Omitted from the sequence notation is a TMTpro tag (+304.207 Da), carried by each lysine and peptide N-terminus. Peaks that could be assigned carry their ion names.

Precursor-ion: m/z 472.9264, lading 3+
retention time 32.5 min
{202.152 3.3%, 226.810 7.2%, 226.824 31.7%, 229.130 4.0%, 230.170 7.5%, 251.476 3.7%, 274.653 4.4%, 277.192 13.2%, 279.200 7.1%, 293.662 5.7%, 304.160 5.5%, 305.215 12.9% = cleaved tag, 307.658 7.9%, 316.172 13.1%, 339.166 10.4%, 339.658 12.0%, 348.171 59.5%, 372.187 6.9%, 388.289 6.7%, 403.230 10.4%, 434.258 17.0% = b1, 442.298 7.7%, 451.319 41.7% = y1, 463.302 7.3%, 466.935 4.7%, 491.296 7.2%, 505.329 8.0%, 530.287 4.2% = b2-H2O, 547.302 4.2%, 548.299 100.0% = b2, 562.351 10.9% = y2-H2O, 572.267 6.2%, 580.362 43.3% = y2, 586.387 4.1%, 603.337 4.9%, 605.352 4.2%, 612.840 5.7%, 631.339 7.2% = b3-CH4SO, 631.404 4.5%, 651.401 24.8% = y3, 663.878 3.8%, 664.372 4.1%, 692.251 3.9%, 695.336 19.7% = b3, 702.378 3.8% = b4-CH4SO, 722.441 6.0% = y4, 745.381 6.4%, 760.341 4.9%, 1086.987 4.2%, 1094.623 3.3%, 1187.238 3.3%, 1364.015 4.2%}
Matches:
- ENM[+15.9949]AAEK: 99%
Modifications: oxidation on M3 | Elemental formula: C47[13C]14H103N11[15N]4O20S | Precursor error: -0.1 ppm | Matched intensity: 47% | Backbone bonds with an ion: 6 of 6 | Precursor neutral mass: 1415.757 Da | Residues the ladder does not order: none

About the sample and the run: Proteins were proteolysed with trypsin. Instrument: Orbitrap Fusion Lumos.